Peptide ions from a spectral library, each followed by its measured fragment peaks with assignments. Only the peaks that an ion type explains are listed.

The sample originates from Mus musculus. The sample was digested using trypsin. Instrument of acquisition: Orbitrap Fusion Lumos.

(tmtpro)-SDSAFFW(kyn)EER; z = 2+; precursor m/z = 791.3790
(120.081 : 30) imm. F
(158.092 : 9) y1-NH3
(175.119 : 69) y1
(286.151 : 3) y2-H2O
(287.135 : 9) y2-NH3
(295.144 : 4) int(FF)
(304.161 : 58) y2
(305.214 : 25) whole tag
(306.146 : 4) int(SAF)
(320.123 : 5) int(W(kyn)E)
(338.149 : 11) int(FW(kyn))
(392.245 : 10) b1
(421.173 : 5) int(DSAF)
(433.204 : 6) y3
(467.192 : 3) int(FW(kyn)E)
(507.270 : 22) b2
(594.304 : 8) b3
(606.251 : 48) y4-NH3
(623.278 : 9) y4
(637.346 : 7) a4
(647.329 : 4) b4-H2O
(665.341 : 36) b4
(753.321 : 4) y5-NH3
(770.346 : 9) y5
(784.415 : 9) a5
(812.409 : 44) b5
(917.412 : 9) y6
(931.486 : 6) a6
(959.475 : 12) b6
(988.448 : 12) y7
(1057.470 : 8) y8-H2O
(1075.480 : 100) y8
(1149.551 : 7) b7
(1173.484 : 6) y9-NH3
(1190.502 : 7) y9
Confidence: fairly high

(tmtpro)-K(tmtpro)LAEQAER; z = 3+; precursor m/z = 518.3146
(112.087 : 6) imm. R-NH3
(157.108 : 4) y1-H2O
(158.092 : 15) y1-NH3
(175.119 : 100) y1
(287.135 : 4) y2-NH3
(304.161 : 5) y2
(305.214 : 23) whole tag
(329.145 : 5) int(AEQ)
(358.172 : 5) y3-NH3
(375.198 : 8) y3
(485.247 : 7) y4-H2O
(486.227 : 4) y4-NH3
(503.257 : 46) y4
(616.878 : 5) b6-NH3++
(632.299 : 8) y5
(703.337 : 24) y6
(737.517 : 11) b1
(816.420 : 32) y7
(850.602 : 17) b2
(921.637 : 25) b3
(1050.680 : 50) b4
(1150.742 : 6) a5
(1178.739 : 44) b5
(1249.770 : 20) b6
(1361.789 : 4) b7-NH3
(1378.811 : 28) b7
Confidence: high

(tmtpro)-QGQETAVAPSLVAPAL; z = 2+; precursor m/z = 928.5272
(141.102 : 45) int(AP-CO)
(157.097 : 3) int(PS-CO)
(167.081 : 14) int(PS-H2O)
(169.097 : 83) int(AP)
(185.092 : 13) int(PS)
(201.123 : 2) int(SL)
(203.139 : 15) y2
(213.159 : 2) int(LV)
(238.118 : 12) int(APS-H2O)
(240.134 : 10) int(APA)
(256.129 : 8) int(APS)
(280.165 : 24) int(PSL-H2O)
(298.176 : 21) int(PSL)
(300.191 : 91) y3
(305.214 : 6) whole tag
(353.218 : 3) y4-H2O
(355.197 : 2) int(VAPS)
(369.213 : 6) int(APSL)
(371.229 : 25) y4
(397.244 : 11) int(PSLV)
(405.278 : 2) a1
(433.273 : 25) b1
(468.281 : 12) int(PSLVA)
(490.294 : 7) b2
(590.358 : 4) a3
(618.353 : 22) b3
(719.400 : 4) a4
(747.395 : 32) b4
(820.445 : 4) a5
(830.432 : 34) b5-H2O
(848.442 : 44) b5
(891.483 : 10) a6
(901.469 : 53) b6-H2O
(919.479 : 94) b6
(990.554 : 12) a7
(1000.538 : 6) b7-H2O
(1018.546 : 100) b7
(1061.586 : 3) a8
(1071.572 : 2) b8-H2O
(1089.583 : 91) b8
(1255.652 : 3) b10-H2O
(1273.668 : 3) b10
(1368.748 : 2) b11-H2O
(1386.754 : 3) b11
(1485.820 : 2) b12
Confidence: high

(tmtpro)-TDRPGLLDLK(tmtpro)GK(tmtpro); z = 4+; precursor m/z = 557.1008
(305.215 : 52) whole tag
(406.261 : 15) b1
(451.320 : 27) y1
(508.341 : 29) y2
(521.289 : 25) b2
(677.390 : 40) b3
(814.436 : 23) b5-NH3
(1053.727 : 52) y4
(1168.753 : 21) y5
(1172.659 : 100) b8
(1281.833 : 12) y6
(1548.991 : 33) y9
(1705.083 : 12) y10
Confidence: high

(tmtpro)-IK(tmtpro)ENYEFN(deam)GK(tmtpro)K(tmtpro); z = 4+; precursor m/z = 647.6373
(136.076 : 5) imm. Y
(305.215 : 47) whole tag
(390.304 : 14) a1
(418.299 : 42) b1
(425.805 : 6) b2++
(451.320 : 46) y1
(490.328 : 20) b3++
(724.085 : 6) y10+++
(940.645 : 96) y3
(1055.672 : 21) y4
(1093.687 : 16) b4
(1202.743 : 10) y5
(1256.753 : 9) b5
(1294.268 : 100) precursor++
(1385.795 : 23) b6
(1532.853 : 8) b7
(1647.888 : 30) b8
Confidence: high

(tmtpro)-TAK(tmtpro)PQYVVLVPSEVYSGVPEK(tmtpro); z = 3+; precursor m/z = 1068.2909
(296.124 : 7) int(PSE-H2O)
(305.215 : 8) whole tag
(314.135 : 9) int(PSE)
(389.181 : 5) int(PQY)
(406.262 : 4) b1
(413.203 : 8) int(VPSE)
(451.319 : 27) y1
(488.249 : 4) int(PQYV)
(562.352 : 3) y2-H2O
(659.407 : 3) y3-H2O
(677.416 : 100) y3
(776.482 : 5) y4
(833.506 : 10) y5
(909.601 : 26) b3
(920.538 : 11) y6
(1083.601 : 9) y7
(1134.714 : 13) b5
(1182.663 : 3) y8
(1269.783 : 17) a6
(1297.777 : 40) b6
(1368.847 : 12) a7
(1396.844 : 60) b7
(1467.922 : 5) a8
(1495.798 : 9) y11
(1495.914 : 61) b8
(1608.997 : 38) b9
(1708.067 : 11) b10
Confidence: high